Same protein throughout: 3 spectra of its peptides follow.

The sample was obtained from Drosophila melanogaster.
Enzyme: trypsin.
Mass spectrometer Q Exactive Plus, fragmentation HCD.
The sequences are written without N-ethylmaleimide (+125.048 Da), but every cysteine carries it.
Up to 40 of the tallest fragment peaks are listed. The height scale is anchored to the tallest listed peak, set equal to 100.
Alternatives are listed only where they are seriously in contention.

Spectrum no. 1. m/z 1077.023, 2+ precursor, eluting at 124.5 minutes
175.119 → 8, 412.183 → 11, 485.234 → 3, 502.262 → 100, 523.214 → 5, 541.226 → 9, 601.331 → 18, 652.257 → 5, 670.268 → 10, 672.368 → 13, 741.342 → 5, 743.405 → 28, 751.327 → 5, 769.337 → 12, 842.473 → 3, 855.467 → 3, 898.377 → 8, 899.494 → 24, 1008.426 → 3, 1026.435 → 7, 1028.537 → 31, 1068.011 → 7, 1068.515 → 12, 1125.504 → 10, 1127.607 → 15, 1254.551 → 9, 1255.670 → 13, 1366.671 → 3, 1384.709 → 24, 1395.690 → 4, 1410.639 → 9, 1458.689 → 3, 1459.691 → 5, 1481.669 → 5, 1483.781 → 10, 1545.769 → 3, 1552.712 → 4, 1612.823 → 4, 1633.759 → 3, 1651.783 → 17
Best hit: (pyro)-QGKDEEVEQVEGVAAVPTER
Conf.: firm, 99%
Close rivals: none close
Peak identities:
y1: 175.12
y4: 502.26
y5: 601.33
y6: 672.37
y7: 743.41
y8: 842.47
y9: 899.49
y10: 1028.54
y11: 1127.61
y12: 1255.67
y13: 1384.71
y14: 1483.78
y15: 1612.82
b4: 412.18
b5: 541.23
b6: 670.27
b7: 769.34
b8: 898.38
b9: 1026.44
b10: 1125.50
b11: 1254.55
b13: 1410.64
b14: 1481.67
b14²⁺: 741.34
b15: 1552.71
b16: 1651.78
y4-NH3: 485.23
b5-H2O: 523.21
b6-H2O: 652.26
b7-H2O: 751.33
b9-H2O: 1008.43
b16-H2O: 1633.76
p-H2O²⁺: 1068.01
p-NH3²⁺: 1068.52

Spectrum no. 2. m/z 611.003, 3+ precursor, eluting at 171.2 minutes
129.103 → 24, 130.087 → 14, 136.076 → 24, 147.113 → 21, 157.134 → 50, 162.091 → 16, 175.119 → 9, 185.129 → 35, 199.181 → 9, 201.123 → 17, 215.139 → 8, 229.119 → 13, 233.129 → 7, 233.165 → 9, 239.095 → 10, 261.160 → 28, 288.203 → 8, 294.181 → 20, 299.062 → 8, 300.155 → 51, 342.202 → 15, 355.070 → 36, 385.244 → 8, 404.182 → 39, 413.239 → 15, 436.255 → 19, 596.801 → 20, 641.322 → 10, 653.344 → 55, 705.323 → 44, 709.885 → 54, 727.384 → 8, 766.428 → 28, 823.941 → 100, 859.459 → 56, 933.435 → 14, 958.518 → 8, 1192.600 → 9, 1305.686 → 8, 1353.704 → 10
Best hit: LADLLLQEERVDAAFK
Conf.: firm, 99%
Close rivals: none close
Peak identities:
y1: 147.11
y2: 294.18
y4: 436.26
y10: 1192.60
y10²⁺: 596.80
y11: 1305.69
y11²⁺: 653.34
y12²⁺: 709.89
y13²⁺: 766.43
y14²⁺: 823.94
y15²⁺: 859.46
b2: 185.13
b3: 300.16
b4: 413.24
y1-H2O: 129.10
y1-NH3: 130.09
a2: 157.13
a4: 385.24
int. DL-CO: 201.12
int. DL: 229.12
int. DLL: 342.20

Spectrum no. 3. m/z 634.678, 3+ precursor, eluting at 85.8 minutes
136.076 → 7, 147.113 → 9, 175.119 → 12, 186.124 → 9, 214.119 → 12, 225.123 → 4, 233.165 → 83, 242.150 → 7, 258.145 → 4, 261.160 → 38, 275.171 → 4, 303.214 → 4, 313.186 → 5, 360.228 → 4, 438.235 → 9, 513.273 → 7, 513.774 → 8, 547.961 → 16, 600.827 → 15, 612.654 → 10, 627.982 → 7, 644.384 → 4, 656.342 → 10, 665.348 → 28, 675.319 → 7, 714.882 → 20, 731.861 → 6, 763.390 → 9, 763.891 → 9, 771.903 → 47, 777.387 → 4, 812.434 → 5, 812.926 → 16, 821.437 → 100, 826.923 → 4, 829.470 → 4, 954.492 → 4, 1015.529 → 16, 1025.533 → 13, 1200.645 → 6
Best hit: FIVNVEGKGENANNIKR
Conf.: firm, 99%
Close rivals: none close
Peak identities:
y1: 175.12
y2: 303.21
y5: 644.38
y7: 829.47
y9: 1015.53
y11: 1200.65
y11²⁺: 600.83
y12²⁺: 665.35
y13²⁺: 714.88
y14²⁺: 771.90
y15²⁺: 821.44
y15³⁺: 547.96
b2: 261.16
b3: 360.23
y7-NH3: 812.43
y12-H2O²⁺: 656.34
y14-NH3²⁺: 763.39
y15-NH3²⁺: 812.93
a2: 233.17
int. GK: 186.12
int. VN: 214.12
int. VNV: 313.19
y14-NH3²⁺+i: 763.89

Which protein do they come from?
Leucine-rich PPR motif-containing protein, mitochondrial (bsf, Q9VJ86).

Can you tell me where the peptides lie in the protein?
QGKDEEVEQVEGVAAVPTER (549-568), FIVNVEGKGENANNIKR (663-679), LADLLLQEERVDAAFK (753-768).

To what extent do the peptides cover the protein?
4% coverage, from 53 of 1412 residues.